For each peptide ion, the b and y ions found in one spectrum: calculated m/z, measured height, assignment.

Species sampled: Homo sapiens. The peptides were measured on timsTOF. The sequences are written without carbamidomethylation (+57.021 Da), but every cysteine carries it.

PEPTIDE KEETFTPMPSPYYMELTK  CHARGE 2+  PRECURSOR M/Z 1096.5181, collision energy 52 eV
488.235,45% "b4"|490.287,100% "y4"|621.328,16% "y5"|635.304,16% "b5"|736.351,44% "b6"|784.391,26% "y6"|964.444,41% "b8"|1044.507,26% "y8"
1131.539,42% "y9"|1148.529,31% "b10"|1228.592,17% "y10"|1456.685,21% "y12"

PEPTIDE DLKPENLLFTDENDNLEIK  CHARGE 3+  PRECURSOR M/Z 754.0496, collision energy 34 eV
405.721,85% "b7²⁺"|535.798,100% "b9²⁺"|669.315,23% "y11²⁺"|697.352,55% "b6"|810.436,76% "b7"|822.891,90% "b14²⁺"|845.436,60% "y7"|923.520,43% "b8"
974.479,42% "y8"|1070.588,52% "b9"|1089.506,25% "y9"|1190.554,66% "y10"

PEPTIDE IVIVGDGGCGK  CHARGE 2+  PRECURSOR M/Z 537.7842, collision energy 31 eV
478.208,100% "y5"|593.235,73% "y6"|597.361,36% "b6"|650.256,76% "y7"|749.325,42% "y8"|862.409,77% "y9"|928.456,75% "b10"

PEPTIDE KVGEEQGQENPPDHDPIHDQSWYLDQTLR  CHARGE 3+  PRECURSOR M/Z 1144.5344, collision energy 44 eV
517.309,49% "y4"|543.277,55% "b5"|671.336,100% "b6"|886.442,62% "y14²⁺"|1061.975,24% "b19²⁺"|1118.525,98% "y18²⁺"|1167.051,47% "y19²⁺"

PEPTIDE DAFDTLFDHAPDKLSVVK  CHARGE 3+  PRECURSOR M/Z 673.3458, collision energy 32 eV
187.071,71% "b2"|334.140,27% "b3"|432.282,41% "y4"|449.167,85% "b4"|545.366,54% "y5"|547.322,66% "y10²⁺"|550.214,46% "b5"|604.835,100% "y11²⁺"
663.298,49% "b6"|678.370,87% "y12²⁺"|734.912,75% "y13²⁺"|785.435,80% "y14²⁺"|842.949,89% "y15²⁺"|885.540,46% "y8"|916.483,78% "y16²⁺"|952.002,11% "y17²⁺"
1093.636,17% "y10"

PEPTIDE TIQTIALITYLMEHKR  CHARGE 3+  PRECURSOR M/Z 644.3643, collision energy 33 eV
303.214,39% "y2"|343.198,44% "b3"|444.245,69% "b4"|539.279,93% "y8²⁺"|569.315,54% "y4"|595.821,100% "y9²⁺"|628.366,33% "b6"|687.882,36% "y11²⁺"
700.356,24% "y5"|794.948,68% "y13²⁺"|813.440,7% "y6"|858.977,75% "y14²⁺"|915.519,49% "y15²⁺"|955.582,74% "b9"|976.503,40% "y7"|1077.551,20% "y8"
1190.635,7% "y9"|1303.719,28% "y10"

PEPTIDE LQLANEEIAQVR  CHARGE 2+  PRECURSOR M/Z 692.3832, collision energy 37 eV
242.150,42% "b2"|355.234,58% "b3"|402.246,22% "y3"|426.271,35% "b4"|473.283,48% "y4"|540.314,34% "b5"|586.367,43% "y5"|669.357,60% "b6"
715.410,100% "y6"|798.399,38% "b7"|844.452,54% "y7"|958.495,94% "y8"|1029.532,69% "y9"|1110.579,20% "b10"|1142.616,98% "y10"|1209.647,27% "b11"

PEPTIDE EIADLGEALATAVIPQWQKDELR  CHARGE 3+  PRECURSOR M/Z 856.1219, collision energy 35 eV
288.203,53% "y2"|429.198,49% "b4"|542.282,7% "b5"|600.312,89% "y9²⁺"|660.367,46% "y5"|741.907,67% "y12²⁺"|788.426,72% "y6"|792.431,100% "y13²⁺"
799.383,55% "b8"|827.949,70% "y14²⁺"|884.491,59% "y15²⁺"|983.504,19% "b10"|1013.042,59% "y18²⁺"|1127.097,19% "y20²⁺"|1140.081,63% "b21²⁺"|1162.616,20% "y21²⁺"
1199.617,37% "y9"

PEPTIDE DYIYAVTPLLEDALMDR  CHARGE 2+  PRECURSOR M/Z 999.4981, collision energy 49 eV
279.098,82% "b2"|392.182,29% "b3"|534.270,63% "y4"|555.245,100% "b4"|605.308,57% "y5"|626.282,66% "b5"|725.350,99% "b6"|826.398,71% "b7"
849.377,42% "y7"|962.461,81% "y8"|1172.598,67% "y10"|1273.646,19% "y11"|1372.714,30% "y12"|1443.751,32% "y13"

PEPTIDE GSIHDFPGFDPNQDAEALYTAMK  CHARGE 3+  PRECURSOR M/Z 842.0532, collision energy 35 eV
278.153,36% "y2"|349.190,11% "y3"|377.680,35% "b7²⁺"|395.204,34% "b4"|406.190,50% "b8²⁺"|450.238,70% "y4"|479.725,42% "b9²⁺"|510.231,16% "b5"
537.238,49% "b10²⁺"|585.764,62% "b11²⁺"|613.301,50% "y5"|620.798,47% "y11²⁺"|642.786,59% "b12²⁺"|657.299,71% "b6"|706.815,59% "b13²⁺"|726.345,100% "y13²⁺"
726.385,21% "y6"|754.352,15% "b7"|764.329,31% "b14²⁺"|783.859,46% "y14²⁺"|797.423,39% "y7"|799.847,46% "b15²⁺"|811.373,36% "b8"|864.368,79% "b16²⁺"
885.904,56% "y16²⁺"|899.887,37% "b17²⁺"|926.465,46% "y8"|934.430,43% "y17²⁺"|958.442,14% "b9"|997.502,59% "y9"|1037.961,26% "b19²⁺"|1073.469,67% "b10"
1088.484,52% "b20²⁺"|1112.529,45% "y10"|1170.521,33% "b11"|1189.523,44% "b22²⁺"|1240.588,24% "y11"|1284.564,35% "b12"|1354.631,23% "y12"|1451.683,7% "y13"

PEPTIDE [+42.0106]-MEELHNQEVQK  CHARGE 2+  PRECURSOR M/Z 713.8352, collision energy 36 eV
303.101,100% "b2"|432.144,65% "b3"|503.282,80% "y4"|545.228,55% "b4"|631.341,46% "y5"|682.286,73% "b5"|745.384,63% "y6"|882.443,92% "y7"
924.388,88% "b7"|995.527,92% "y8"|1053.431,27% "b8"|1124.569,28% "y9"